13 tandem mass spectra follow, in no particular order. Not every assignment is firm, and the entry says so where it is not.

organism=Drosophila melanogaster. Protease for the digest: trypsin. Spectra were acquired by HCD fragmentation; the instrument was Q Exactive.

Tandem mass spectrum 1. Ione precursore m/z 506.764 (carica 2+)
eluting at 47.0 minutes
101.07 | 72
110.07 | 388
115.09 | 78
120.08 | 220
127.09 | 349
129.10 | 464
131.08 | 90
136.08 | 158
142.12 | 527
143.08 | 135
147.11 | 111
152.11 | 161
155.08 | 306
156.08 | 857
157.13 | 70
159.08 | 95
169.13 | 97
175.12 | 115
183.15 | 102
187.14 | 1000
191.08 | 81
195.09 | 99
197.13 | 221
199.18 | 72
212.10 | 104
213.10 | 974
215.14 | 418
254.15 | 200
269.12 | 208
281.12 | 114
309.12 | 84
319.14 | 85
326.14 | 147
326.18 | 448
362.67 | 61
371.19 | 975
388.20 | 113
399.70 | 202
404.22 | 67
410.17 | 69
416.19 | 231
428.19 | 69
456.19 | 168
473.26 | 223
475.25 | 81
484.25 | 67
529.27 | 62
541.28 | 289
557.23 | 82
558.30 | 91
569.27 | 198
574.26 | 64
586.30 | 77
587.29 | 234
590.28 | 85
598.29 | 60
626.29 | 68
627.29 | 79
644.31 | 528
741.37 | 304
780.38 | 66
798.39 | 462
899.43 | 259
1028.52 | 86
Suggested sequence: ITGPGNFIGH - 99%
Peak labels: 110.07 [immonium H] | 120.08 [immonium F] | 127.09 [int. GP-CO] | 131.08 [int. TG-CO] | 155.08 [int. GP] | 156.08 [y1+] | 159.08 [int. TG] | 187.14 [a2+] | 195.09 [y2-H2O+] | 197.13 [b2-H2O+] | 212.10 [int. GPG] | 213.10 [y2+] | 215.14 [b2+] | 254.15 [b3-H2O+] | 269.12 [int. PGN] | 319.14 [int. GNF] | 326.14 [int. GPGN] | 326.18 [y3+] | 362.67 [y7-NH3++] | 371.19 [y7++] | 399.70 [y8++] | 416.19 [int. PGNF] | 529.27 [int. PGNFI] | 586.30 [int. PGNFIG] | 587.29 [y5+] | 627.29 [y6-NH3+] | 644.31 [y6+] | 741.37 [y7+] | 798.39 [y8+] | 899.43 [y9+]

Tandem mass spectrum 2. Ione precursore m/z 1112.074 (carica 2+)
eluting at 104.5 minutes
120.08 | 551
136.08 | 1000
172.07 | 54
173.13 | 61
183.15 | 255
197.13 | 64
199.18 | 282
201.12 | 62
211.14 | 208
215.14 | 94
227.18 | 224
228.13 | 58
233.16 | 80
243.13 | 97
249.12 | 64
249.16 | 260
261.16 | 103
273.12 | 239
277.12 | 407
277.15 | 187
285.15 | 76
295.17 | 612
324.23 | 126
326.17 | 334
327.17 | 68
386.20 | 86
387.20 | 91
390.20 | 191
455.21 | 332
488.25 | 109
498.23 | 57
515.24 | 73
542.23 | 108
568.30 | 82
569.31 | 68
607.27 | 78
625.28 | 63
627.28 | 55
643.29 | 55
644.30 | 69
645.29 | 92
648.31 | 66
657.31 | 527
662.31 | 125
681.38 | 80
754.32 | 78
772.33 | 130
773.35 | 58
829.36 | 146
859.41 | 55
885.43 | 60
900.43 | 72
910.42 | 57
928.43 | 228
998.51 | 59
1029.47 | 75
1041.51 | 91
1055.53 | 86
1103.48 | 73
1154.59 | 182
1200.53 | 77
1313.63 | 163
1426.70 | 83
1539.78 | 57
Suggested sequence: ILPIDESTEGVTGNLFEIYL - 90%
Peak labels: 120.08 [immonium F] | 136.08 [immonium Y] | 199.18 [a2+] | 227.18 [b2+] | 273.12 [int. TGN] | 277.15 [y2-H2O+] | 285.15 [int. GNL] | 295.17 [y2+] | 324.23 [b3+] | 326.17 [int. PID] | 386.20 [int. TGNL] | 390.20 [int. LFE] | 455.21 [int. PIDE] | 643.29 [int. PIDEST] | 681.38 [b6+] | 998.51 [b9+] | 1055.53 [b10+] | 1154.59 [b11+] | 1426.70 [b14+] | 1539.78 [b15+]

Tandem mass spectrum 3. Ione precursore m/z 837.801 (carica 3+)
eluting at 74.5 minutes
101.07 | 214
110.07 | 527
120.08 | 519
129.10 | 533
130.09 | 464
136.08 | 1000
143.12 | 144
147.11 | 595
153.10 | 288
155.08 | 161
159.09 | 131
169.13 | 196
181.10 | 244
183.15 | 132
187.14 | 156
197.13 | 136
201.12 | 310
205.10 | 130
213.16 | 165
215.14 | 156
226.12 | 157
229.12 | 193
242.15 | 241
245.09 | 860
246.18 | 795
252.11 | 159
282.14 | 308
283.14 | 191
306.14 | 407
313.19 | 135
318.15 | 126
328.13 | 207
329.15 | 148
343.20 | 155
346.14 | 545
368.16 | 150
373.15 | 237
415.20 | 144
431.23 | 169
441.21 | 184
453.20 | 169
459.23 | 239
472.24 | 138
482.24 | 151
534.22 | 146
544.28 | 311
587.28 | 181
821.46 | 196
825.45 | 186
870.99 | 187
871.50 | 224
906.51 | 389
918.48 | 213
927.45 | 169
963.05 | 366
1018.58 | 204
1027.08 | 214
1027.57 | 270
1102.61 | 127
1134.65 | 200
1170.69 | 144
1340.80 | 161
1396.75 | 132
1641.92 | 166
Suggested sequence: PM[Oxidation]TIQLAVSDVAVLTRPVAATDVK - 85%; alternatively P[Oxidation]MTIQLAVSDVAVLTRPVAATDVK - 5%
Peak labels for the leading candidate: 101.07 [immonium Q] | 129.10 [y1-H2O+] | 130.09 [y1-NH3+] | 147.11 [y1+] | 181.10 [b2-CH4SO+] | 242.15 [int. VAA] | 245.09 [b2+] | 246.18 [y2+] | 282.14 [b3-CH4SO+] | 313.19 [int. QLA] | 318.15 [a3+] | 328.13 [b3-H2O+] | 343.20 [y3-H2O+] | 346.14 [b3+] | 431.23 [a4+] | 441.21 [b4-H2O+] | 459.23 [b4+] | 587.28 [b5+] | 821.46 [y16++] | 870.99 [y17++] | 871.50 [y17++ iso1] | 906.51 [y18++] | 963.05 [y19++] | 1018.58 [y20-NH3++] | 1027.08 [y20++] | 1170.69 [y11+] | 1340.80 [y13+] | 1641.92 [y16+]

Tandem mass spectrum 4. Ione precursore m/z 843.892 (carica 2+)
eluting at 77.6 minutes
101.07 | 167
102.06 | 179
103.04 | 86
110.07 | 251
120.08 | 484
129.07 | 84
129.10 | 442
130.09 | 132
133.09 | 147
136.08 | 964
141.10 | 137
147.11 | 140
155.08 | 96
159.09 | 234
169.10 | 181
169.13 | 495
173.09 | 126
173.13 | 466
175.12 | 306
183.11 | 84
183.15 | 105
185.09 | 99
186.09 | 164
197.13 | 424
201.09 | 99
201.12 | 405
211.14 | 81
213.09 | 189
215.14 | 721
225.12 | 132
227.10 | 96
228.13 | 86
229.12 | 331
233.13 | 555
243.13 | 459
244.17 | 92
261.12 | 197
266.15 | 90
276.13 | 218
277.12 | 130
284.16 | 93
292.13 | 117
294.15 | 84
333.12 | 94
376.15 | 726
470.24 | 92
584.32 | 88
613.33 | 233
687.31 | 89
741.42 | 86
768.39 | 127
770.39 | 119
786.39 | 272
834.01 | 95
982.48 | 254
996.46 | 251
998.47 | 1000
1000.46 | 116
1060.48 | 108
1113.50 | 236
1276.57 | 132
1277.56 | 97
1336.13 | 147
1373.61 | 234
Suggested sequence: ELAPYDPDW[Oxidation]FYVR - 70%; alternatively another sequence or form - 30%
Peak labels: 102.06 [a1+] | 120.08 [immonium F] | 136.08 [immonium Y] | 159.09 [immonium W] | 175.12 [y1+] | 215.14 [a2+] | 225.12 [b2-H2O+] | 243.13 [b2+] | 376.15 [int. PYD] | 584.32 [y4+] | 687.31 [y10++] | 786.39 [y5+] | 998.47 [y7+] | 1113.50 [y8+] | 1276.57 [y9+] | 1373.61 [y10+]

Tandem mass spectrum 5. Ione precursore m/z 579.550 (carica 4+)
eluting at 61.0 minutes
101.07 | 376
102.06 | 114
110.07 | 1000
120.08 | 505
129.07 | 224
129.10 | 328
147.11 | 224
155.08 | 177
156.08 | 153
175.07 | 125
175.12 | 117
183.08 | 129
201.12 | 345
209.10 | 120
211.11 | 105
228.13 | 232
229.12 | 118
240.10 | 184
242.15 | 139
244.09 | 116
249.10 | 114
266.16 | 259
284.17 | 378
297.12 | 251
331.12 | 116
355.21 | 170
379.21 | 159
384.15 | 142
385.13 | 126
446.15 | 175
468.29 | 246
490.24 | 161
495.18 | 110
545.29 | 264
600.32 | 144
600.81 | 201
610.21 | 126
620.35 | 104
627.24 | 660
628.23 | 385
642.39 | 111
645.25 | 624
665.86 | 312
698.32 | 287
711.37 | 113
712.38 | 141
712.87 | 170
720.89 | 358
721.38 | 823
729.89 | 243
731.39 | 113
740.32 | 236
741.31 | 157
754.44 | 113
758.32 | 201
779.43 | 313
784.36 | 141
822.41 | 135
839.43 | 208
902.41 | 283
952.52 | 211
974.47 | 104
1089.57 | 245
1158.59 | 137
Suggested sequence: QAN[Deamidated]SQDLVQLQHLQQDLAHK - 85%; alternatively another sequence or form - 15%
Peak labels: 101.07 [a1+] | 110.07 [immonium H] | 129.10 [y1-H2O+] | 147.11 [y1+] | 183.08 [b2-NH3+] | 201.12 [int. DL-CO] | 209.10 [int. AH] | 228.13 [int. VQ] | 229.12 [int. DL] | 242.15 [int. QL] | 244.09 [int. QD] | 266.16 [y2-H2O+] | 284.17 [y2+] | 297.12 [b3-H2O+] | 331.12 [int. N[Deamidated]SQ] | 355.21 [y3+] | 379.21 [int. LQH] | 384.15 [b4-H2O+] | 385.13 [b4-NH3+] | 446.15 [int. N[Deamidated]SQD] | 468.29 [y4+] | 545.29 [y9++] | 600.32 [y10-H2O++] | 600.81 [y10-NH3++] | 627.24 [b6-H2O+] | 645.25 [b6+] | 665.86 [y11++] | 711.37 [y6+] | 720.89 [y12-H2O++] | 721.38 [y12-NH3++] | 729.89 [y12++] | 740.32 [b7-H2O+] | 758.32 [b7+] | 779.43 [y13++] | 822.41 [y7-NH3+] | 839.43 [y7+] | 952.52 [y8+] | 1089.57 [y9+]

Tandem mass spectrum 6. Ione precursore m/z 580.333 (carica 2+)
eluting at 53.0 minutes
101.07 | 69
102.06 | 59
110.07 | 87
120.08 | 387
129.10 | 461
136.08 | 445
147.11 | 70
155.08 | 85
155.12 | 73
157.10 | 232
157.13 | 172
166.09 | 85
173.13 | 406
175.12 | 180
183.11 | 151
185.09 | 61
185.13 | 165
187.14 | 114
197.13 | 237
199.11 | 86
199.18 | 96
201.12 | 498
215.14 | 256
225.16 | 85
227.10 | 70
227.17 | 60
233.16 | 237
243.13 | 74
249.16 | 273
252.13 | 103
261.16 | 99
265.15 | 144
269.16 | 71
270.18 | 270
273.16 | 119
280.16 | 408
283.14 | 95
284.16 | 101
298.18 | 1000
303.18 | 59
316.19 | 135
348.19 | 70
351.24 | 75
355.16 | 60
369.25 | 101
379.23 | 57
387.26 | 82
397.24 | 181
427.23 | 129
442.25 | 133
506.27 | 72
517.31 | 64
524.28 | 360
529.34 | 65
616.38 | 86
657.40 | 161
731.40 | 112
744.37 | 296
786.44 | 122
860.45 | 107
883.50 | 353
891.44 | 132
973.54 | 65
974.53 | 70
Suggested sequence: ALLEDVTIQR via the M+2 peak - 90%
Peak labels: 101.07 [immonium Q] | 102.06 [immonium E] | 157.13 [a2+] | 175.12 [y1+] | 185.13 [b2+] | 303.18 [y2+] | 517.31 [y4+] | 616.38 [y5+] | 731.40 [y6+] | 860.45 [y7+]

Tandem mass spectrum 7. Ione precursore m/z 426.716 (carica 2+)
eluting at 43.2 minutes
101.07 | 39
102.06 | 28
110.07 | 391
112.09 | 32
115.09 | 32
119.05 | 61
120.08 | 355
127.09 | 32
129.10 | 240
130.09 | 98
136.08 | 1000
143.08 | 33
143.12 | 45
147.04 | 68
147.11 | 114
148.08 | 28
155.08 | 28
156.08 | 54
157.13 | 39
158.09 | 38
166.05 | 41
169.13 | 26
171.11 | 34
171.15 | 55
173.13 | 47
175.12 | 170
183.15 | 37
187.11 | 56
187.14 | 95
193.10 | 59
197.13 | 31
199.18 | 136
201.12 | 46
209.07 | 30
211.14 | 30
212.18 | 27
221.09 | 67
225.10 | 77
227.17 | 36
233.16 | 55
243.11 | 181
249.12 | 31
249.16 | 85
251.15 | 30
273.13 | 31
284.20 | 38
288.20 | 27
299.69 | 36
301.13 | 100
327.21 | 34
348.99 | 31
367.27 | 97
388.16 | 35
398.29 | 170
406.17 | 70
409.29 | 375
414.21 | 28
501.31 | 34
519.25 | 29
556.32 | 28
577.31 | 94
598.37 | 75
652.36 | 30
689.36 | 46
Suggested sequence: YGLIYHS - 80%; alternatively another sequence or form - 20%
Peak labels: 110.07 [immonium H] | 136.08 [immonium Y] | 193.10 [a2+] | 221.09 [b2+] | 225.10 [y2-H2O+] | 243.11 [y2+] | 284.20 [int. GLI] | 388.16 [y3-H2O+] | 406.17 [y3+] | 414.21 [int. IYH] | 519.25 [y4+] | 689.36 [y6+]

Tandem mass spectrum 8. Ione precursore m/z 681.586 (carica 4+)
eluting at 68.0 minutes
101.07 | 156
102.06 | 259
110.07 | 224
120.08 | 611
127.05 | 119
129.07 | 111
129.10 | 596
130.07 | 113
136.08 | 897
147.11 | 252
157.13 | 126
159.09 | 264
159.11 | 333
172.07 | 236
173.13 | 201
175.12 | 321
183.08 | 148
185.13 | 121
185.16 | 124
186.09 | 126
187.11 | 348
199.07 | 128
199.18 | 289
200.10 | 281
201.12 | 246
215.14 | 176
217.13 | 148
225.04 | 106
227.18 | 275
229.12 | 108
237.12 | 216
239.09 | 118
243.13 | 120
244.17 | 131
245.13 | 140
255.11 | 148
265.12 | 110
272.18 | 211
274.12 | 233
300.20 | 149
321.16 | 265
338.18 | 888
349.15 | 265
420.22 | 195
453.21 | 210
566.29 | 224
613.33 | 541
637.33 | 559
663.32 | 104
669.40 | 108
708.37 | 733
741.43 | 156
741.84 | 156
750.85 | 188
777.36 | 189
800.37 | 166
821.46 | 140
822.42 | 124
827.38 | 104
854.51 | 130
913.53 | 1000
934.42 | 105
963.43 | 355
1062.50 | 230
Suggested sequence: AQN[Deamidated]GKPAKDDEPFTVESSLAALDYR - 70%; alternatively another sequence or form - 30%
Peak labels: 101.07 [immonium Q] | 102.06 [immonium E] | 120.08 [immonium F] | 136.08 [immonium Y] | 175.12 [y1+] | 183.08 [b2-NH3+] | 200.10 [b2+] | 321.16 [y2-NH3+] | 338.18 [y2+] | 453.21 [y3+] | 566.29 [y4+] | 637.33 [y5+] | 708.37 [y6+] | 741.84 [b14-H2O++] | 750.85 [b14++]

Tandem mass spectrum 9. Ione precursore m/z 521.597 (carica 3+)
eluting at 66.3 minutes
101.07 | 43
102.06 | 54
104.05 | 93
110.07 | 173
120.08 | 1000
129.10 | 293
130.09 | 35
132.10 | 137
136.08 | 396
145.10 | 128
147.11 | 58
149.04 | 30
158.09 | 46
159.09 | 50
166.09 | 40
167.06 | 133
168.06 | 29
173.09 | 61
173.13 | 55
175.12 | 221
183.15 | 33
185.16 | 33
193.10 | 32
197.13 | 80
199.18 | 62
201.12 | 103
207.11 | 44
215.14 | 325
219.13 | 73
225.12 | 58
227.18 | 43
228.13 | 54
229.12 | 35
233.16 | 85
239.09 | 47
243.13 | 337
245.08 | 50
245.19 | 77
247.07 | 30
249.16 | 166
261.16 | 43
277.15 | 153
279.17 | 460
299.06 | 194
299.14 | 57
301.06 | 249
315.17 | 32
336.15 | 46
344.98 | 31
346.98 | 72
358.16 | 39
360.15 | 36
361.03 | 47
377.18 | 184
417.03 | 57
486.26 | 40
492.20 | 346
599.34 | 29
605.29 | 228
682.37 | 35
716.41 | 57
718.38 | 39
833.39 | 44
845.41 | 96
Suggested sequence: LKDEIMDIIDSDR - 99%
Peak labels: 102.06 [immonium E] | 104.05 [immonium M] | 158.09 [y1-NH3+] | 175.12 [y1+] | 360.15 [y3-NH3+] | 377.18 [y3+] | 486.26 [b4+] | 492.20 [y4+] | 599.34 [b5+] | 605.29 [y5+] | 718.38 [y6+] | 833.39 [y7+] | 845.41 [b7+]

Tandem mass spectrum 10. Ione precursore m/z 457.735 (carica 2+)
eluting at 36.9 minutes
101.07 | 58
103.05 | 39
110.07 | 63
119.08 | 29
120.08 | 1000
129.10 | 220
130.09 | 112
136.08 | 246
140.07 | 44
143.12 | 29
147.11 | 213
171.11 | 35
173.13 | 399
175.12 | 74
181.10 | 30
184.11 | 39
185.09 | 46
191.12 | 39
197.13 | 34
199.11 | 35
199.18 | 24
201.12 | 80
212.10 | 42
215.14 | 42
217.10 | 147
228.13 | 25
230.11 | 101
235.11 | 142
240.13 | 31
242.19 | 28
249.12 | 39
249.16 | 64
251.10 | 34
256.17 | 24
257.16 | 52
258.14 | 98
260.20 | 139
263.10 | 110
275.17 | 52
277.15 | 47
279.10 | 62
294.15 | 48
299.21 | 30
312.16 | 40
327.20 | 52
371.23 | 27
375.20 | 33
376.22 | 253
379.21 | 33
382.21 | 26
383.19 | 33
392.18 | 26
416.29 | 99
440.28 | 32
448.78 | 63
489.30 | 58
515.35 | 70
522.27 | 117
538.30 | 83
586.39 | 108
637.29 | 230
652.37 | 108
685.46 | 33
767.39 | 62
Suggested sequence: FDYITQK - 99%
Peak labels: 101.07 [immonium Q] | 120.08 [immonium F] | 129.10 [y1-H2O+] | 130.09 [y1-NH3+] | 136.08 [immonium Y] | 147.11 [y1+] | 197.13 [int. IT-H2O] | 212.10 [int. TQ-H2O] | 215.14 [int. IT] | 230.11 [int. TQ] | 235.11 [a2+] | 249.16 [int. YI-CO] | 251.10 [int. DY-CO] | 257.16 [y2-H2O+] | 258.14 [y2-NH3+] | 263.10 [b2+] | 275.17 [y2+] | 277.15 [int. YI] | 279.10 [int. DY] | 375.20 [y6-H2O++] | 376.22 [y3+] | 392.18 [int. DYI] | 489.30 [y4+] | 652.37 [y5+] | 767.39 [y6+]

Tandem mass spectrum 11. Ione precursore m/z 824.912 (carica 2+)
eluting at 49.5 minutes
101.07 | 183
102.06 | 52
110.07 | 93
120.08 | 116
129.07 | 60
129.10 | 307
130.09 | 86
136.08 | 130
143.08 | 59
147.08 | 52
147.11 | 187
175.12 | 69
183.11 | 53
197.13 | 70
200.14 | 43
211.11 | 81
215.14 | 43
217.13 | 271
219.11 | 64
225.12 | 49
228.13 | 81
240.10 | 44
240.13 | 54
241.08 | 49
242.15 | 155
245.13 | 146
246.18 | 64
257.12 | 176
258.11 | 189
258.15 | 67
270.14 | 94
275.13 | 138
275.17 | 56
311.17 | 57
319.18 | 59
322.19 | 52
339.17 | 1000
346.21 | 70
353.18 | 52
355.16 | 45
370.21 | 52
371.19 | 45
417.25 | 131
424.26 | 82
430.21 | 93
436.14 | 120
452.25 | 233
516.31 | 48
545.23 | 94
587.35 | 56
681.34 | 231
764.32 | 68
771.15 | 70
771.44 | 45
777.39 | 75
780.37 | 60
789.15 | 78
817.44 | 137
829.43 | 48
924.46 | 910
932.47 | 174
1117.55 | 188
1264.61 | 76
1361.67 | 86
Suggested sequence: SSIPFGQN[Deamidated]TEAVAAQK - 99%
Peak labels: 101.07 [immonium Q] | 102.06 [immonium E] | 120.08 [immonium F] | 129.10 [y1-H2O+] | 130.09 [y1-NH3+] | 147.08 [a2+] | 147.11 [y1+] | 242.15 [int. AVA] | 258.15 [y2-NH3+] | 270.14 [b3-H2O+] | 275.17 [y2+] | 346.21 [y3+] | 370.21 [int. VAAQ] | 371.19 [int. EAVA] | 417.25 [y4+] | 430.21 [int. PFGQ] | 516.31 [y5+] | 545.23 [int. PFGQN[Deamidated]] | 587.35 [y6+] | 681.34 [y13++] | 817.44 [y8+] | 932.47 [y9+] | 1117.55 [y11+] | 1264.61 [y12+] | 1361.67 [y13+]

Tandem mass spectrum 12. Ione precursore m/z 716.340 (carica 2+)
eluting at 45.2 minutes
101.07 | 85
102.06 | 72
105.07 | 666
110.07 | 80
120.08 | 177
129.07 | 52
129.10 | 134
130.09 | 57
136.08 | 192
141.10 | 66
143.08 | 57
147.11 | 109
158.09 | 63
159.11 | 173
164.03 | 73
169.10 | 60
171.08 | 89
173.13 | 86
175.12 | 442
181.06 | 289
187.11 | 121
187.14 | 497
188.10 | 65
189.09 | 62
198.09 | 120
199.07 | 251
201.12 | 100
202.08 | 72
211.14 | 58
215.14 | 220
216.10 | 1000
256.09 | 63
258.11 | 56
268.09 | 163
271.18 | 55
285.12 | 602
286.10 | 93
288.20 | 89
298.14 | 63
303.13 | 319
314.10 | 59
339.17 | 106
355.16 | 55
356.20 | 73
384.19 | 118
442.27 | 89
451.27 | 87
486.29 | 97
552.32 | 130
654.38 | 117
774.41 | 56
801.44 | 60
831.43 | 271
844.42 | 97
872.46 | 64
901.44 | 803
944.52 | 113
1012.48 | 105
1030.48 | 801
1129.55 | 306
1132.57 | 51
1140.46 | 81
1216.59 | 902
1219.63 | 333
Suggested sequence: SQSVEGEYTYLR - 99%
Peak labels: 101.07 [immonium Q] | 102.06 [immonium E] | 136.08 [immonium Y] | 158.09 [y1-NH3+] | 159.11 [int. SV-CO] | 169.10 [int. SV-H2O] | 175.12 [y1+] | 187.11 [int. SV] | 188.10 [a2+] | 198.09 [b2-H2O+] | 199.07 [b2-NH3+] | 216.10 [b2+] | 271.18 [y2-NH3+] | 285.12 [b3-H2O+] | 288.20 [y2+] | 303.13 [b3+] | 384.19 [b4-H2O+] | 451.27 [y3+] | 552.32 [y4+] | 844.42 [y6+] | 901.44 [y7+] | 1012.48 [y8-H2O+] | 1030.48 [y8+] | 1129.55 [y9+] | 1216.59 [y10+]

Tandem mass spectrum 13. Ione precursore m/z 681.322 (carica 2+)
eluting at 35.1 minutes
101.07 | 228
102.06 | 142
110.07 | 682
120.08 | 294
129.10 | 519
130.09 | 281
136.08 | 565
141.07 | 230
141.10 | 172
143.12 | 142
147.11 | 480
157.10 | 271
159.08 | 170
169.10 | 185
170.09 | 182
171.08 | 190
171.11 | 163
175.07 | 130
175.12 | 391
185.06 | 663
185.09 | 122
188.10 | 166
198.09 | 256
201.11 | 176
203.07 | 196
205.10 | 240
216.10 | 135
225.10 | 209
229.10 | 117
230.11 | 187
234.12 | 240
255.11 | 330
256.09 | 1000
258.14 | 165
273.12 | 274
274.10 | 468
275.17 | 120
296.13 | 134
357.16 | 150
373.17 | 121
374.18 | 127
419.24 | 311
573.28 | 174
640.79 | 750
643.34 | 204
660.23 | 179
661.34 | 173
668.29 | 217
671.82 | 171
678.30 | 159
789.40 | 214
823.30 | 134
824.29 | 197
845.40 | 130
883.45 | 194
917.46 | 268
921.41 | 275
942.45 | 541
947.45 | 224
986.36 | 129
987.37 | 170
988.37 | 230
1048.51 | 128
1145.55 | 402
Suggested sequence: QSPMQQNQPFR via the M+1 peak - 90%
Peak labels: 101.07 [a1+] | 120.08 [immonium F] | 175.12 [y1+] | 188.10 [a2+] | 198.09 [b2-H2O+] | 216.10 [b2+] | 296.13 [b3-NH3+] | 357.16 [int. PMQ] | 419.24 [y3+] | 573.28 [y9++] | 661.34 [y5+] | 671.82 [p-H2O++] | 789.40 [y6+] | 917.46 [y7+] | 1048.51 [y8+] | 1145.55 [y9+]